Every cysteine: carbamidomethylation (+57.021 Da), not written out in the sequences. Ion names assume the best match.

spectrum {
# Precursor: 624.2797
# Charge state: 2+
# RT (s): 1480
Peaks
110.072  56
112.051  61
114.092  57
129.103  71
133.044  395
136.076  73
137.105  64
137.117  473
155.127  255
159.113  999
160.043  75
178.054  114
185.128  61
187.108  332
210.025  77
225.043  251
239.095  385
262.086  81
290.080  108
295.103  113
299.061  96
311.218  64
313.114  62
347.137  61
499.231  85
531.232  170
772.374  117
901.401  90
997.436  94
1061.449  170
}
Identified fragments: 155.127 y1 +K(+8) | 311.218 y3 +GV | 772.374 y7 | 901.401 y8 +E | 1061.449 y9 +C | 531.232 y9^2 | 187.108 b2 +SV | 347.137 b3 +C | 137.117 y1-18 | 499.231 y9-64^2 | 159.113 a2 | 262.086 int(CE-28) | 290.080 int(CE) | 133.044 Imm-C(cam)
Best match: SVCEM(ox)AENGVK(+8)
Estimated confidence: firm
Other contenders: none
Modified residues: oxidation on M5 and a heavy SILAC label on K11; Elemental formula: C42[13C]6H82N12[15N]2O20S2; Precursor error: +2.8 ppm; Share of listed intensity explained: 67%; Source protein: Perilipin-2 (PLIN2, Q99541); Position in protein: 45-55; Measured neutral mass: 1246.545 Da

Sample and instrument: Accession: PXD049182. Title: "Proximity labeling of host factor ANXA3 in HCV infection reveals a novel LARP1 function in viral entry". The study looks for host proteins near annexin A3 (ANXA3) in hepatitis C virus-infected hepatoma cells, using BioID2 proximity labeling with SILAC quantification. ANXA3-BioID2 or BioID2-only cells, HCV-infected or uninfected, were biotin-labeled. Conditions of this sample: organism: Homo sapiens; hepatitis C virus; strain: Huh7.5; material: cell lysate streptavidin pull-down; extract: biotinylated proteins, streptavidin enrichment, in-gel trypsin digest. Proteins were subjected to digestion with trypsin. Instrument and fragmentation method: Q Exactive, HCD.